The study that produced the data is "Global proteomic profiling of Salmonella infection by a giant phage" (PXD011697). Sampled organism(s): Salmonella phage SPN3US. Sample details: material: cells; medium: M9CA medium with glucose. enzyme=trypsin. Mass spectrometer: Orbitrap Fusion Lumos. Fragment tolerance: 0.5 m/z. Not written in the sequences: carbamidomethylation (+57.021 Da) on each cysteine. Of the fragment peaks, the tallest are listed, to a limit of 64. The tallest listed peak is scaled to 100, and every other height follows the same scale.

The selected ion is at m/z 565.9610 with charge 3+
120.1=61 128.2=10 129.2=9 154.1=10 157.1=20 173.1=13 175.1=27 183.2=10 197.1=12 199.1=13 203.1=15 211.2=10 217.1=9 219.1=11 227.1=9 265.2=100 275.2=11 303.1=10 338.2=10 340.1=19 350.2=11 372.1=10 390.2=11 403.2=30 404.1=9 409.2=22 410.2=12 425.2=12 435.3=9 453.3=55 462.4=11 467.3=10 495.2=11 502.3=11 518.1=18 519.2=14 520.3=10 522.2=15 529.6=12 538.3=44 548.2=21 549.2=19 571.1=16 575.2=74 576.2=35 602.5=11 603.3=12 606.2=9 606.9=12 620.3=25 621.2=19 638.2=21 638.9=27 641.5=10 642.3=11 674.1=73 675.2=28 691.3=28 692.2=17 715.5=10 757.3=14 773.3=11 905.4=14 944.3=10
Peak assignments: y1 +R 175.1, y4 +GNG 403.2, y5 +D 518.1, y6 +G 575.2, y7 +V 674.1, y8 +V 773.3, b2 +[Acetyl]-IF 303.1, b3 +S 390.2, b5 +FT 638.2, b8^2+ +ALT 462.4, b3-H2O 372.1, b5-H2O 620.3, b6-H2O 691.3, b8-H2O^2+ 453.3, immonium F 120.1, y4 isotope 404.1, y6 isotope 576.2, y7 isotope 675.2
Proposed sequence: [Acetyl]-IFSFTALTVVGDGNGR - 0.85
Modifications: acetylation on the N-terminus | Mass error: -1.0 ppm | Bonds covered: 9 of 15 | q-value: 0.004